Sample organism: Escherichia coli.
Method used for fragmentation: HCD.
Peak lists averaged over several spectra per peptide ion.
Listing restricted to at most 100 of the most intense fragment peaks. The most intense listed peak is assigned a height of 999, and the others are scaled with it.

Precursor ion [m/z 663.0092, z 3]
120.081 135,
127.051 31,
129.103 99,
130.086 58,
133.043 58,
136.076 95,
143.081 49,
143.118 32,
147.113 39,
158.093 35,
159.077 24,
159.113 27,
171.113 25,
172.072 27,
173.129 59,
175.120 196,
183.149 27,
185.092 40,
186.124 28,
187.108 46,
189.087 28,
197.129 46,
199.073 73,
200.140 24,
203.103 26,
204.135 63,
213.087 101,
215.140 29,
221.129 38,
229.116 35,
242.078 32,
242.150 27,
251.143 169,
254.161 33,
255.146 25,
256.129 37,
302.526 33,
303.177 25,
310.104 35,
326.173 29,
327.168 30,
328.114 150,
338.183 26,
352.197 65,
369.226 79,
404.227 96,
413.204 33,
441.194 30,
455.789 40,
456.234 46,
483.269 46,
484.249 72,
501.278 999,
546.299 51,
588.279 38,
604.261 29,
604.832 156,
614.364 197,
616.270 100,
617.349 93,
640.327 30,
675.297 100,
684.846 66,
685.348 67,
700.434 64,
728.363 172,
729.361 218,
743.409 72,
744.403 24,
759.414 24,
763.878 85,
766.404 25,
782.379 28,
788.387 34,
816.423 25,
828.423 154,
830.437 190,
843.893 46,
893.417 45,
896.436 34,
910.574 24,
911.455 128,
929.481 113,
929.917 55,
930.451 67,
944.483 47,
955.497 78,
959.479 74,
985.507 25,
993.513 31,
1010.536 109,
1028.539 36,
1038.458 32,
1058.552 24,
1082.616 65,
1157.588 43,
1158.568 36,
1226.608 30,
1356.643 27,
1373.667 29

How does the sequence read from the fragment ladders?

The precursor is at m/z 663.0092, its charge is 3+, and its neutral mass is 1986.006 Da.

Here is the y series, read from the C-terminus and starting from water plus a proton (19.018):
y1 175.120: +156.102 = R
y? 404.227: +229.107 = a gap (could be Q + T, in either order)
y? 501.278: +97.051 = P
y? 614.364: +113.086 = L/I
y? 743.409: +129.045 = E
y? 830.437: +87.028 = S
y? 959.479: +129.042 = E
y? 1058.552: +99.073 = V
What remains between the final y ion and the whole peptide (MH+)? 928.46 = a gap, not read here

Beginning at a proton (1.007), read the b ions from the N-terminus:
b2 203.103: +202.096 = a gap (could be A + M, or C + V, or T + T, in either order)
b? 616.270: +413.167 = a gap, not read here
b? 729.361: +113.091 = L/I
b? 828.423: +99.062 = V
b? 929.481: +101.058 = T
b? 1028.539: +99.058 = V
b? 1157.588: +129.049 = E
b? 1373.667: +216.079 = a gap (could be C + L/I, or D + T, or E + S, in either order)

Putting the steps together: <202.096><413.167>LVTVESELP<229.107>R. This is not a full sequence. Mass does not tell L from I, so L stands for either.

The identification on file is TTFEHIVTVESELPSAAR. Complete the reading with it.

202.096: TT, 202.095 by calculation
413.167: FEH, 413.170 by calculation
229.107: SAA, 229.106 by calculation
The peptide's calculated mass is 1986.006 Da.

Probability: 0.99
Matched peaks:
120.081 imm(F)
143.081 internal AA
158.093 y1-NH3
159.077 internal SA
175.120 y1
185.092 b2-H2O
203.103 b2
229.116 internal VE
251.143 y5 2+
256.129 internal PSA
327.168 internal PSAA
404.227 y4
456.234 b8-H2O 2+
483.269 y5-H2O
484.249 y5-NH3
501.278 y5
588.279 a5
614.364 y6
616.270 b5
729.361 b6
743.409 y7
744.403 y7 isotope
828.423 b7
830.437 y8
911.455 b8-H2O
929.481 b8
959.479 y9
1010.536 b9-H2O
1028.539 b9
1058.552 y10
1157.588 b10
1226.608 b11-H2O
1373.667 b12